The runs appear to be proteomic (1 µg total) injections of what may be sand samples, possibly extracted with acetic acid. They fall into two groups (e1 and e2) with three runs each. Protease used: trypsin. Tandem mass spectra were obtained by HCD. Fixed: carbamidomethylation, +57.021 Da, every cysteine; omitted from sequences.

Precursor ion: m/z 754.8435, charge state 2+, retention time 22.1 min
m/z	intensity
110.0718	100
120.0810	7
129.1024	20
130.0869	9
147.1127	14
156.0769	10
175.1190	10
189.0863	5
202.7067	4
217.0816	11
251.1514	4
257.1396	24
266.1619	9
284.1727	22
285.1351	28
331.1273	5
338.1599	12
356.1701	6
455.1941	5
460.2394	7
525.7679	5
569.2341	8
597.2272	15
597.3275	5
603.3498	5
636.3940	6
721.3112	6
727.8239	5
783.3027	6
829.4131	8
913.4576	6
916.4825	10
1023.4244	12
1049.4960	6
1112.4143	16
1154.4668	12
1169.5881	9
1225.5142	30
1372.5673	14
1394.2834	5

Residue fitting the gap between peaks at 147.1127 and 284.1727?
Subtraction gives 137.0600, which matches the residue mass of histidine (H) (137.0589).

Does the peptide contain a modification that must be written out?
The answer is no.

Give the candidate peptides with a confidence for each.
TDNEHWEAEIHK
Confidence in the match: 0.99

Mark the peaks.
110.0718: Imm-H, 129.1024: y1-H2O, 130.0869: y1-NH3, 147.1127: y1, 189.0863: a2, 217.0816: b2, 251.1514: internal IH, 266.1619: y2-H2O, 284.1727: y2, 331.1273: b3, 569.2341: a5, 597.2272: b5, 597.3275: y5, 783.3027: b6, 1049.4960: y8, 1112.4143: b9, 1225.5142: b10

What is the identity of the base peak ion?
You are looking at Imm-H at m/z 110.0718, which corresponds to the immonium ion of histidine.

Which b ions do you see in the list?
b2, b3, b5, b6, b9 and b10.

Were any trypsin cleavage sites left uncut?
Missed cleavages: none.